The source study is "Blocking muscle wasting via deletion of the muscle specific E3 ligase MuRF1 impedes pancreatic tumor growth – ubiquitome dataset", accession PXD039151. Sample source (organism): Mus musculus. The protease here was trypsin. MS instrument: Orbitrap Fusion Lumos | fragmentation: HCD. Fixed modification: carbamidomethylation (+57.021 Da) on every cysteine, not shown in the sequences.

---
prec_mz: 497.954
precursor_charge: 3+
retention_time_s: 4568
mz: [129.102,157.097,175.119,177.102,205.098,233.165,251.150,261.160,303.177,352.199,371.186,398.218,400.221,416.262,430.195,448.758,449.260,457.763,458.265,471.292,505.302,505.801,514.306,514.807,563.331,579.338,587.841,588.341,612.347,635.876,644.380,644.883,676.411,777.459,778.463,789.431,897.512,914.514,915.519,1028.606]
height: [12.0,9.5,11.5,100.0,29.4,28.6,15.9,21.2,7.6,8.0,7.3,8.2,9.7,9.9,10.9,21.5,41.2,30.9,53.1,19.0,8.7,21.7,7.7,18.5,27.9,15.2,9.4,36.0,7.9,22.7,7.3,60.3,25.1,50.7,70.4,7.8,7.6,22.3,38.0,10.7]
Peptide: GFLFLHTLFIQR
Est. probability: 0.99
Modifications: none; Theoretical neutral mass: 1490.8398 Da; Bonds covered: 10 of 11; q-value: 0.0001; Residues whose order the peaks leave open: G1-F2
Fragment matches: 175.119 is y1 | 303.177 is y2 | 416.262 is y3 | 563.331 is y4 | 676.411 is y5 | 777.459 is y6 | 914.514 is y7 | 457.763 is y7++ | 514.306 is y8++ | 587.841 is y9++ | 644.380 is y10++ | 205.098 is b2 | 448.758 is y7-H2O++ | 505.302 is y8-H2O++ | 635.876 is y10-NH3++ | 177.102 is a2 | 233.165 is internal-FL-CO | 251.150 is internal-LH | 261.160 is internal-FL | 352.199 is internal-LHT | 398.218 is internal-FLH